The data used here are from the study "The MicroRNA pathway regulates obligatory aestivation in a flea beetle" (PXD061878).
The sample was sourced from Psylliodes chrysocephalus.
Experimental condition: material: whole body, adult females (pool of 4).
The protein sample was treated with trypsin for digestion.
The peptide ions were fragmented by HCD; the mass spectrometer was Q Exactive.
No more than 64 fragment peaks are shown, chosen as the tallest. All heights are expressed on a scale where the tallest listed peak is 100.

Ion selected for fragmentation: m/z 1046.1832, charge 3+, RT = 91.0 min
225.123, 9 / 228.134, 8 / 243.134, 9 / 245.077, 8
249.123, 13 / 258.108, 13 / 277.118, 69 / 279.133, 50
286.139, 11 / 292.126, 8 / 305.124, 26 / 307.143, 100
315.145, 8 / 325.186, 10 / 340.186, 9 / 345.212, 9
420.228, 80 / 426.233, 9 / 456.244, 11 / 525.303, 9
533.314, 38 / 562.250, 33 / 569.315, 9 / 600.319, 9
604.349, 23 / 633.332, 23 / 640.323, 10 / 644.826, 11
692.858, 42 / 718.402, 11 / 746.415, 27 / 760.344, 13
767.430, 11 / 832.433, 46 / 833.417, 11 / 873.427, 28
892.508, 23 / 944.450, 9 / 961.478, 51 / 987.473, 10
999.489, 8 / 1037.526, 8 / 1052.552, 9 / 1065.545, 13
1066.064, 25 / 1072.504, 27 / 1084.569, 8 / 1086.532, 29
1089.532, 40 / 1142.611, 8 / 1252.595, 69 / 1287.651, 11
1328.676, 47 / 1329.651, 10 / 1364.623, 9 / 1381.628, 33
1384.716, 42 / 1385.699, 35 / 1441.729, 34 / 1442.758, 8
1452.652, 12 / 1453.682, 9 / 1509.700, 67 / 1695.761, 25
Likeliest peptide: FELGDPTINVLELWGAEYQENNALLC(+57.02)K [0.99]
Modified residues: carbamidomethylation on C26
Theoretical neutral mass: 3135.5223 Da
Error: +1.7 ppm
Matched intensity: 68%
Bonds covered: 20 of 26
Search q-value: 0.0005
Species: Psylliodes chrysocephalus
Peak labels: EL-H2O internal = 225.123; IN internal = 228.134; EL internal = 243.134; a2 = 249.123; QE internal = 258.108; b2 = 277.118; LGD internal = 286.139; YQ internal = 292.126; y2 = 307.143; WGA internal = 315.145; y3 = 420.228; PTIN internal = 426.233; NVLE internal = 456.244; PTINV internal = 525.303; y4 = 533.314; b5 = 562.250; y5 = 604.349; y6 = 718.402; b7 = 760.344; y7 = 832.433; b8 = 873.427; y8-NH3 = 944.450; y8 = 961.478; b9 = 987.473; y9-NH3 = 1072.504; b10 = 1086.532; y9 = 1089.532; y10 = 1252.595; b12 = 1328.676; y11-NH3 = 1364.623; y11 = 1381.628; b13 = 1441.729; y12 = 1452.652; y13 = 1509.700; y14 = 1695.761